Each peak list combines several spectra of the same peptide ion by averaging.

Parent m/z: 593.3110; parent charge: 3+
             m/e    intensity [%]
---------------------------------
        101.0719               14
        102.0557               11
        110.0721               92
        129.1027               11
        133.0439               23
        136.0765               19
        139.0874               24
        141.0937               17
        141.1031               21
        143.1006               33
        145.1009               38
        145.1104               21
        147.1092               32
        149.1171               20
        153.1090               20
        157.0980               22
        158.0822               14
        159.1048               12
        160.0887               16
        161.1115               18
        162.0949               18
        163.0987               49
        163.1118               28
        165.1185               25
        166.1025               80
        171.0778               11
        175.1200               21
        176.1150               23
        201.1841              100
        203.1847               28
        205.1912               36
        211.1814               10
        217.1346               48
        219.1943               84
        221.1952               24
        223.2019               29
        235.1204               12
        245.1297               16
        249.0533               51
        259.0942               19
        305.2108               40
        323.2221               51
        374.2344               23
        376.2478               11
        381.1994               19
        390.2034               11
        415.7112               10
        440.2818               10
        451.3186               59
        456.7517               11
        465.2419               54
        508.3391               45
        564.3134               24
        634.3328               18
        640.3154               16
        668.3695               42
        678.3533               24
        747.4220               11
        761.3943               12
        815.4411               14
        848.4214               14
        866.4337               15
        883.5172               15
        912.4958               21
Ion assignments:
- 133.0439: Imm-C(cam)
- 305.2108: cleaved tag
- 451.3186: y1+
- 456.7517: y5++
- 465.2419: b1+
- 508.3391: y2+
- 564.3134: b2+
- 668.3695: y3+
- 678.3533: b3+
- 761.3943: b4-H2O+
- 815.4411: y4+
- 848.4214: b5-H2O+
- 866.4337: b5+
- 912.4958: y5+
Best candidate: (+304.21)-C(+57.02)VNTSPFC(+57.02)GK(+304.21) - 0.99
PTMs: an iTRAQ 8-plex tag on the N-terminus, carbamidomethylation on C1, carbamidomethylation on C8 and an iTRAQ 8-plex tag on K10
Formula: C62[13C]14H124N20[15N]2O22S2
Theoretical neutral mass: 1776.9112 Da
Backbone bonds with an ion: 8 of 9
Protein match: Large ribosomal subunit assembly factor BipA (bipA, P0DTT0)
Location: 312-321
Order taken from the database: T4-S5

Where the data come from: Organism: Escherichia coli. Fragmentation = HCD.